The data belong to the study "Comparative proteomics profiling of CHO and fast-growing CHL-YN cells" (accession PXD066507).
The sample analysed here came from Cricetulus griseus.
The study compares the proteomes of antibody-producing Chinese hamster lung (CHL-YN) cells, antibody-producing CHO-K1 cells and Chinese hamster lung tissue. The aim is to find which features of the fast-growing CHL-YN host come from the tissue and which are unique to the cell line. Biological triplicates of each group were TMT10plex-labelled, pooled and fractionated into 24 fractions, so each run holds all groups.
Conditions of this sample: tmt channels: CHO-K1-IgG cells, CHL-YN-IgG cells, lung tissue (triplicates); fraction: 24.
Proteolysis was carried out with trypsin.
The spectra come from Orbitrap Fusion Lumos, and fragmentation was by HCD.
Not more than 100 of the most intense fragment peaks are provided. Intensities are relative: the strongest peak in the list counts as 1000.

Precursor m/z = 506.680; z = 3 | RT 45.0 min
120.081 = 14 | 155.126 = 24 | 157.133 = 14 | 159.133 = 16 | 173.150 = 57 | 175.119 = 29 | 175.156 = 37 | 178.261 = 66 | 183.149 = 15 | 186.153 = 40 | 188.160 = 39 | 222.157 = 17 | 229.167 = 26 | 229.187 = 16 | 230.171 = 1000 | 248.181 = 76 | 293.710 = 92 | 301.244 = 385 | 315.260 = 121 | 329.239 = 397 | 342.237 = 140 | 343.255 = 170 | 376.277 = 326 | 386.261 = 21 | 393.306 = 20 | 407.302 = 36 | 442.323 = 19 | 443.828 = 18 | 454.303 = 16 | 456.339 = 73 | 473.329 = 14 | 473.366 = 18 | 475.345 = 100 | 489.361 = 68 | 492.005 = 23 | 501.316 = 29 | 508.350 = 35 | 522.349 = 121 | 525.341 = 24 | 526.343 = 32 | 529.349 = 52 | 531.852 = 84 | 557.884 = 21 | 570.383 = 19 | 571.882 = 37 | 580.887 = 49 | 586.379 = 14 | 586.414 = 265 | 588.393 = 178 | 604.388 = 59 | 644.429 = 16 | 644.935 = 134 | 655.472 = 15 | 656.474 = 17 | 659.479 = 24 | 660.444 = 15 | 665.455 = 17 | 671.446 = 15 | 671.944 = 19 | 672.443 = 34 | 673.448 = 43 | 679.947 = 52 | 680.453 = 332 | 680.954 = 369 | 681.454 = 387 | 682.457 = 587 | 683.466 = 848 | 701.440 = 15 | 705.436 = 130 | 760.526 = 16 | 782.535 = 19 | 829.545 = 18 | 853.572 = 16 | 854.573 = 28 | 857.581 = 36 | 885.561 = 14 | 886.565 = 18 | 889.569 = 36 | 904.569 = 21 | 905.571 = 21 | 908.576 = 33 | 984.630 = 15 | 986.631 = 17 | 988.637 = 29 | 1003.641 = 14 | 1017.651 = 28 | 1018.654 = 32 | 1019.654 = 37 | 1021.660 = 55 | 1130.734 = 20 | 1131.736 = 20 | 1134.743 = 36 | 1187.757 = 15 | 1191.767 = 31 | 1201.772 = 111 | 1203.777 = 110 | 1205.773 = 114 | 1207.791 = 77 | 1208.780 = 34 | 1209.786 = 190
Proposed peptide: [TMT6plex]-IIK[TMT6plex]TEVK[TMT6plex]
Conf.: almost certain
Runners-up: -
PTMs: a TMT 6/10/11-plex tag on the N-terminus, a TMT 6/10/11-plex tag on K3 and a TMT 6/10/11-plex tag on K7; Chemical formula: C62[13C]12H131N12[15N]3O17; Theoretical neutral mass: 1517.0161 Da; Share of listed intensity explained: 28%; Cleavages seen: 6 of 6
Fragment matches:
376.277: y1
475.345: y2
604.388: y3
705.436: y4
531.852: y5 2+
588.393: y6 2+
343.255: b1
456.339: b2
407.302: b3 2+
522.349: b5 2+
571.882: b6 2+
586.379: y3-H2O
315.260: a1
230.171: cleaved tag